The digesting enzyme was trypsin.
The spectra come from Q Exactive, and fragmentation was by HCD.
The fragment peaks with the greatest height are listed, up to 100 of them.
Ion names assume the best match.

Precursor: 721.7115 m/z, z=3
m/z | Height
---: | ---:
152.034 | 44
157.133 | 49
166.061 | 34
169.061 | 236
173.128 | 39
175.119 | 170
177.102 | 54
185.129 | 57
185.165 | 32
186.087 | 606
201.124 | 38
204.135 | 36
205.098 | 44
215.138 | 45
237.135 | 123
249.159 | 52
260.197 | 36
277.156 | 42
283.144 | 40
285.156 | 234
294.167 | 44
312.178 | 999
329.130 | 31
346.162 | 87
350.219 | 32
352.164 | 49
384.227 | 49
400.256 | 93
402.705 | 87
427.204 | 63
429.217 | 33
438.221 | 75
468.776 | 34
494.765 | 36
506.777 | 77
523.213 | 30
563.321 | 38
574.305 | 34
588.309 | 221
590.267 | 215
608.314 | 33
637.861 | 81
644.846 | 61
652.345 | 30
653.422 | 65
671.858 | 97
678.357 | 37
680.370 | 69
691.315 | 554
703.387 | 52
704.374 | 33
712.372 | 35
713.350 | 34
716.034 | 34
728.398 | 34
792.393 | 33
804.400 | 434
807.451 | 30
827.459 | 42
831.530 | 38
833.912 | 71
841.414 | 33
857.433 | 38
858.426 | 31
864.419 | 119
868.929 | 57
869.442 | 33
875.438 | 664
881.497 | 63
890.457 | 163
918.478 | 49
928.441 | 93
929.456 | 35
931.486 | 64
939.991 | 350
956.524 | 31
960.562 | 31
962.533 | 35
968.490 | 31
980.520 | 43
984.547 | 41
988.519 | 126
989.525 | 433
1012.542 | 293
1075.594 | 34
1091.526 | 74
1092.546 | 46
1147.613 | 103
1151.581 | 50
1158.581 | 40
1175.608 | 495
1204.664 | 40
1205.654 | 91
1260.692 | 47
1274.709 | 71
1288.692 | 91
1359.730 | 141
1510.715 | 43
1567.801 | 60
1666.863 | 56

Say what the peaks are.
175.119: y1 +R
312.178: y2 +H
427.204: y3 +D
590.267: y4 +Y
691.315: y5 +T
346.162: y5^2
804.400: y6 +L
402.705: y6^2
875.438: y7 +A
438.221: y7^2
988.519: y8 +I
494.765: y8^2
1151.581: y9 +Y
1510.715: y12 +PMM
833.912: y13^2 +R
890.457: y14^2 +I
939.991: y15^2 +V
989.525: y16^2 +V
186.087: b2 +GQ
285.156: b3 +V
384.227: b4 +V
881.497: b8
1012.542: b9 +M
506.777: b9^2
1175.608: b10 +Y
588.309: b10^2
1288.692: b11 +I
644.846: b11^2
1359.730: b12 +A
680.370: b12^2
294.167: y2-H2O
205.098: y3-H2O^2
857.433: y7-H2O
429.217: y7-H2O^2
931.486: y15-NH3^2
980.520: y16-H2O^2
169.061: b2-NH3
1158.581: b10-NH3
671.858: b12-NH3^2
728.398: b13-NH3^2
984.547: a9
1147.613: a10
1260.692: a11
716.034: precursor-NH3^3
157.133: int IA-CO
185.129: int IA
215.138: int LT
249.159: int YI-CO
277.156: int YI

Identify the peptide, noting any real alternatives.
GQVVIRPMMYIALTYDHR
Probability: 0.99
Likely also present: GFFYSYDYPVGK/2 at m/z 721.84, with y2 204.135, b3 352.164, y4 400.256, y5 563.321, y7 841.414, y8 928.441